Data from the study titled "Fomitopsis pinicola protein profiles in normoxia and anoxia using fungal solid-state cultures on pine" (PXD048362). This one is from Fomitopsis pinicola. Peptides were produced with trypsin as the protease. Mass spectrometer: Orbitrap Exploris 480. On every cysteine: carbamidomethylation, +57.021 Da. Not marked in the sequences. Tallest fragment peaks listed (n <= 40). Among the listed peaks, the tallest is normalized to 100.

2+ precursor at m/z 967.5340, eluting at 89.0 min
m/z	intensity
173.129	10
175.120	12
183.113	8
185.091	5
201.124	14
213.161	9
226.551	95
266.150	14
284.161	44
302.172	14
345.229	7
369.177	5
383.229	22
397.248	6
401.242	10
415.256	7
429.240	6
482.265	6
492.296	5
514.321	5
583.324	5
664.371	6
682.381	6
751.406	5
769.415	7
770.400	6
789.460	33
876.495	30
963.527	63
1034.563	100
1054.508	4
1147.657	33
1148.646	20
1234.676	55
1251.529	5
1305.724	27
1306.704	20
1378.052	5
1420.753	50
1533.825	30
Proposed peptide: VTTVLDASIASSPSLFAVR
Certainty: secure, 99%
Error: +0.7 ppm; Matched intensity: 75%; Bonds covered: 14 of 18; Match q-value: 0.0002; Observed mass: 1933.053 Da
Fragment assignments: a2 173.13 | y1 175.12 | b2-H2O 183.11 | int. SP 185.09 | b2 201.12 | int. VL 213.16 | b3-H2O 284.16 | b3 302.17 | y3 345.23 | b4-H2O 383.23 | b4 401.24 | int. TTVL 415.26 | y9++ 482.27 | y4 492.30 | b5 514.32 | b7-H2O 682.38 | b8-H2O 769.42 | y7 789.46 | y8 876.50 | y9 963.53 | y10 1034.56 | y11 1147.66 | y12 1234.68 | y13 1305.72 | y14 1420.75 | y15 1533.83